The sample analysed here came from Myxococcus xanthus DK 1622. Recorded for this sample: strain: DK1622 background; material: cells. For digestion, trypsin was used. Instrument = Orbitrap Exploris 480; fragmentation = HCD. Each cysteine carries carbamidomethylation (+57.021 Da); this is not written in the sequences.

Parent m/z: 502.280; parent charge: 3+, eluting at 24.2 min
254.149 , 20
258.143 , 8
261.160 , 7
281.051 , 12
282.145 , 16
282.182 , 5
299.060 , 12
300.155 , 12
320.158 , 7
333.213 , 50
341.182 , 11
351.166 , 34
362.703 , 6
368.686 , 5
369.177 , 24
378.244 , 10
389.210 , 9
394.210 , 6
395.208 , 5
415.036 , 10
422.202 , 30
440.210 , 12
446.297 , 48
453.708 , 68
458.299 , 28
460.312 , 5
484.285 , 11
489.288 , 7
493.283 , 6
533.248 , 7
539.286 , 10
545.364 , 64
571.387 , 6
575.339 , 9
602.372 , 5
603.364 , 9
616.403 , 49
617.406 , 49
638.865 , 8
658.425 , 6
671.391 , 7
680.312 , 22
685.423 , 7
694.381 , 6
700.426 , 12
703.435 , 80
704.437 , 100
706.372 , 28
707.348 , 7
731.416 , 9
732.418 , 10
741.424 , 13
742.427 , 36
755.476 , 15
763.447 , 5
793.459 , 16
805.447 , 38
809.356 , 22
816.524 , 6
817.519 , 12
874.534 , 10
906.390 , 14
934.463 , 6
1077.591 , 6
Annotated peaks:
y4: 458.30
y5: 571.39
y6: 700.43
y9: 1077.59
y9(2+): 539.29
y11(2+): 638.87
b3: 300.16
b8: 934.46
y12-H2O(2+): 694.38
b3-H2O: 282.15
b7-H2O(2+): 394.21
Leading candidate: VEAKDYVELPLTK (very likely)
Modifications: none
Formula: C69H113N15O22
Cleavages seen: 6 of 12
Observed mass: 1503.818 Da